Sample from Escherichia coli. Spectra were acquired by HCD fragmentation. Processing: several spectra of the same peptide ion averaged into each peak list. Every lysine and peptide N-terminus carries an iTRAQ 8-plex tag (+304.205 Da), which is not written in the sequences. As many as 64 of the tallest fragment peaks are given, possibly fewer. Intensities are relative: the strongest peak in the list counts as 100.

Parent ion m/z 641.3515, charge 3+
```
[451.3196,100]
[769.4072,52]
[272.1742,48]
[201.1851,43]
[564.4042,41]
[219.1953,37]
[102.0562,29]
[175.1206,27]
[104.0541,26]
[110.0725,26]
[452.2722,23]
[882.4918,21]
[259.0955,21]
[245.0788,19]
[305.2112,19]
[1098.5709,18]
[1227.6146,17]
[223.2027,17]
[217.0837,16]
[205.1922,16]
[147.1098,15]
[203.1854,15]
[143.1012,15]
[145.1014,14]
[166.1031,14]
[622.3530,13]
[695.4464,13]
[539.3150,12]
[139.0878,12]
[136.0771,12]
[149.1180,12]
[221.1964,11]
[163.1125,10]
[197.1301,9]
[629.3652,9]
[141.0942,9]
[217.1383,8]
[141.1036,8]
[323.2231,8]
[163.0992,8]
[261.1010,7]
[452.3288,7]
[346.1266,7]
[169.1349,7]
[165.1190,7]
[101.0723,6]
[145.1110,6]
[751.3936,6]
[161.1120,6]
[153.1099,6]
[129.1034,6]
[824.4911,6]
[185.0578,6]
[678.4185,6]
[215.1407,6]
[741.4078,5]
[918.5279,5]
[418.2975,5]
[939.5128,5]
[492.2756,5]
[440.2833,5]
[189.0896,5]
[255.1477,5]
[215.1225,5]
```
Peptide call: FSTELTDEMIK
Reliability: 0.99
Lower-ranked matches: none
Elemental formula: C71[13C]14H140N18[15N]2O27S
Theoretical neutral mass: 1921.0328 Da
Intensity explained: 41%
Cleavages seen: 8 of 10
Organism: Escherichia coli
Fragment annotation:
y1+ 451.32
y2+ 564.40
y3+ 695.45
y4+ 824.49
y5+ 939.51
b2+ 539.32
b4+ 769.41
b5+ 882.49
b7+ 1098.57
b8+ 1227.61
y3-NH3+ 678.42
b3-H2O+ 622.35
b4-H2O+ 751.39
a4+ 741.41
TDE internal 346.13
Imm-E 102.06
Imm-M 104.05
tag ion 305.21
y1+ isotope 452.33